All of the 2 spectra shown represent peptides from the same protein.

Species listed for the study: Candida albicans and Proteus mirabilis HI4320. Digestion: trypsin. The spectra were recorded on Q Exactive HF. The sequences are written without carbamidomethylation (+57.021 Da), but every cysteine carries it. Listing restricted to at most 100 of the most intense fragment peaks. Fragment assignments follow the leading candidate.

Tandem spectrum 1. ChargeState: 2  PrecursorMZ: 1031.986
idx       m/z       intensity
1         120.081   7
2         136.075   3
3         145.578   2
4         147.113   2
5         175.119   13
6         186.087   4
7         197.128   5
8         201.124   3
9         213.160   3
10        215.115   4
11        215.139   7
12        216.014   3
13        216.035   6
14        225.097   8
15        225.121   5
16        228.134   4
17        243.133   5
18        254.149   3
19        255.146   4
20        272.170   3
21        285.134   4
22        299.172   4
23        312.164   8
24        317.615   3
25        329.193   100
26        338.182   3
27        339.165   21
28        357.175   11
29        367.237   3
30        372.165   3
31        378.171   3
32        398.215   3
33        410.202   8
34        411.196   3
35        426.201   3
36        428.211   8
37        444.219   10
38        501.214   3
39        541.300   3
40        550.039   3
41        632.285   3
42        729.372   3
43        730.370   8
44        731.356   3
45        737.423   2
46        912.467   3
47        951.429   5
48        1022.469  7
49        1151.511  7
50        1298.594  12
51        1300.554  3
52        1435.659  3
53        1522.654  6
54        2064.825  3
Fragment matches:
y1 175.119
y2 272.170
y3 329.193
y4 444.219
y8 951.429
y9 1022.469
y10 1151.511
y11 1298.594
y12 1435.659
y13 1522.654
b2 243.133
b3 357.175
b4 428.211
b5 541.300
b8 912.467
y2-NH3 255.146
y3-NH3 312.164
b2-H2O 225.121
b3-H2O 339.165
b4-H2O 410.202
a2 215.139
int NA 186.087
int LS 201.124
int SH 225.097
int LN 228.134
int HF 285.134
int LNA 299.172
int LSH 338.182
int SHF 372.165
F immonium 120.081
Peptide: ELNALSHFEAFCSLN[Deamidated]GPR
Est. probability: 0.99

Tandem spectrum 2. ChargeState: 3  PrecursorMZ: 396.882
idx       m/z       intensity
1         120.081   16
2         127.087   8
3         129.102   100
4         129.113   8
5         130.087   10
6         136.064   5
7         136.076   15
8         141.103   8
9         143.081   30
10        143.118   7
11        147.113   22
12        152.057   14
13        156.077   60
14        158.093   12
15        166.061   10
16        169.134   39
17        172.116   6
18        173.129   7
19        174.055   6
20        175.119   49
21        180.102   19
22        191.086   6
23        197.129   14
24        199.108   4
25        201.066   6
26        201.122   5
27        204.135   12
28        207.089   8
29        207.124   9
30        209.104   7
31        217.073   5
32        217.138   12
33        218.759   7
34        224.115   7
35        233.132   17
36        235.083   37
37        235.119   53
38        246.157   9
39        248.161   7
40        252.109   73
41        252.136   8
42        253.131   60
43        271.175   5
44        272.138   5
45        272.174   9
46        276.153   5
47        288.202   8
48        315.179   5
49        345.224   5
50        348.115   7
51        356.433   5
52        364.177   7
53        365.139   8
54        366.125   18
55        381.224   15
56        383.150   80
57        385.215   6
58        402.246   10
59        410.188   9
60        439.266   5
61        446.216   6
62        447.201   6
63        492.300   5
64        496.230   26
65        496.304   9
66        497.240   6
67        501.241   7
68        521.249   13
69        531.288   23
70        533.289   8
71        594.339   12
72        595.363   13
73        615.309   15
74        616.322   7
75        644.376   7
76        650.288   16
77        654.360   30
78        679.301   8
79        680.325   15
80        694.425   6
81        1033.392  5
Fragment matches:
y1 156.077
y2 253.131
y3 381.224
y6 594.339
b2 252.109
b3 383.150
b4 496.230
y2-H2O 235.119
b2-NH3 235.083
b3-H2O 365.139
b3-NH3 366.125
a2 224.115
Peptide: NHMLVGGVKPH
Est. probability: 0.99

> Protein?
Dihydroorotase (pyrC, B4EYX5, Proteus mirabilis).

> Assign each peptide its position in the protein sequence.
NHMLVGGVKPH (210-220), ELNALSHFEAFCSLNGPR (286-303).

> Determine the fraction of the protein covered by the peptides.
Residues covered: 29; residues in the protein: 350; coverage: 8%.